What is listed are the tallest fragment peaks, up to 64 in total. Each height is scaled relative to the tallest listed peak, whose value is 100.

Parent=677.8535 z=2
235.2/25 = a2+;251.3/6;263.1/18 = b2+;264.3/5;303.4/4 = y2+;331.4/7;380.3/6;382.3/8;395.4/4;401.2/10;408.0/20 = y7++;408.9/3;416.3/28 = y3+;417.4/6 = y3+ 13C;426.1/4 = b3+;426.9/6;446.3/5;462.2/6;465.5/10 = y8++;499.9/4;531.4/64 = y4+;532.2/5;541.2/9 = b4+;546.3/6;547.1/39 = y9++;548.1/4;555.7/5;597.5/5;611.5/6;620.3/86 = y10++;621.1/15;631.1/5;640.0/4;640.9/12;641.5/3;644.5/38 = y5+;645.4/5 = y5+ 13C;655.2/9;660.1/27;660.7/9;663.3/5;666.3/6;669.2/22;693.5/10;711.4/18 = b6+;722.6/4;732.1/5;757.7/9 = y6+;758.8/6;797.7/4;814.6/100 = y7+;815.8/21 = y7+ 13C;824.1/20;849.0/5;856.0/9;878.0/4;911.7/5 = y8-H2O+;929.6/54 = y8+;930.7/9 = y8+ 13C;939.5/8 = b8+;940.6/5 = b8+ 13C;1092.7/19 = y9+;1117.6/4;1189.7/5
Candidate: DFYDGLLDIKR
ID confidence: 99%
Molecular formula: C62H95N15O19; Calculated mass: 1353.6929 Da; Precursor mass error: -0.3 ppm; Share of listed intensity explained: 67%; Bond coverage: 9 of 10; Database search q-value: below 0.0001; Observed mass: 1353.692 Da

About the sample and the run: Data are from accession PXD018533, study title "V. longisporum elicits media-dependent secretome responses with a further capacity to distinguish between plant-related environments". The sample comes from Verticillium longisporum. Sample details: strain: Vl43; material: culture supernatant (exoproteome); medium: simulated xylem medium; time: 4 days in test medium after 4 days pre-culture. Protein cleavage by trypsin. Mass spectrometer LTQ Orbitrap Velos, fragmentation CID. Expect fragment mass errors of up to 0.5 m/z.